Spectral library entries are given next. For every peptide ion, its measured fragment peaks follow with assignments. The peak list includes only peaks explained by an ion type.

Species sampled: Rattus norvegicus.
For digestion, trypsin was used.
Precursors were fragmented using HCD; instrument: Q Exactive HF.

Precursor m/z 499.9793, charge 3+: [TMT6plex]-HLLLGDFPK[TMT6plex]
110.071,2 Imm-H
120.081,56 Imm-F
199.182,2 int LL-CO
227.175,2 int LL
230.171,20 intact tag
237.168,29 y2²⁺
240.659,5 b2²⁺
286.139,11 int LGD
297.203,10 b3²⁺
339.235,2 a1
353.745,3 b4²⁺
367.229,28 b1
376.276,38 y1
382.256,3 b5²⁺
439.770,13 b6²⁺
452.319,4 a2
473.329,100 y2
480.314,46 b2
565.402,2 a3
593.398,40 b3
620.399,9 y3
706.483,6 b4
735.421,3 y4
792.445,9 y5
878.531,25 b6
Estimated confidence: 99%